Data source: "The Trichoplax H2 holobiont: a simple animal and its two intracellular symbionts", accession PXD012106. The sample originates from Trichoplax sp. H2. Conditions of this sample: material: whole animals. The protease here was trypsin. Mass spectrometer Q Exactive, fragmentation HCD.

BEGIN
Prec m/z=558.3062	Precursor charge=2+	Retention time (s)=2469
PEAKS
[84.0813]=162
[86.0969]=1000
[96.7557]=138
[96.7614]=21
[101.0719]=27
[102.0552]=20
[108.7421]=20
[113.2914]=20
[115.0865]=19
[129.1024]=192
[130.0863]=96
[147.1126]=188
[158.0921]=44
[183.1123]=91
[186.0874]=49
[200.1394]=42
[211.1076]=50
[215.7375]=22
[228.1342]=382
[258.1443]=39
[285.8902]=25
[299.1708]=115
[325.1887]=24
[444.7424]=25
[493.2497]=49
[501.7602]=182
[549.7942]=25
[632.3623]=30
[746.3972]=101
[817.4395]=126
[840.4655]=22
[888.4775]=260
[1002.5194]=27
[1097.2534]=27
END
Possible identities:
- INAANDKIEK 0.99
Modifications: none; Chemical formula: C47H82N14O17; Monoisotopic mass: 1114.5982 Da; Precursor error: -0.3 ppm; Intensity explained: 88%; From protein: Prefoldin subunit 1 (TRIADDRAFT_59152, B3S4N6); Precursor neutral mass: 1114.598 Da; Stretches of unproven order: D6-E9
Assigned peaks: y1 (147.1126); y5 (632.3623); y6 (746.3972); y7 (817.4395); y8 (888.4775); y8^2 (444.7424); y9 (1002.5194); y9^2 (501.7602); b2 (228.1342); b3 (299.1708); y1-H2O (129.1024); y1-NH3 (130.0863); y2-H2O (258.1443); y9-NH3^2 (493.2497); b2-NH3 (211.1076); a2 (200.1394); prec-NH3^2 (549.7942); int NA-CO (158.0921); int NA (186.0874); imm K-NH3 (84.0813); imm L/I (86.0969); imm E (102.0552)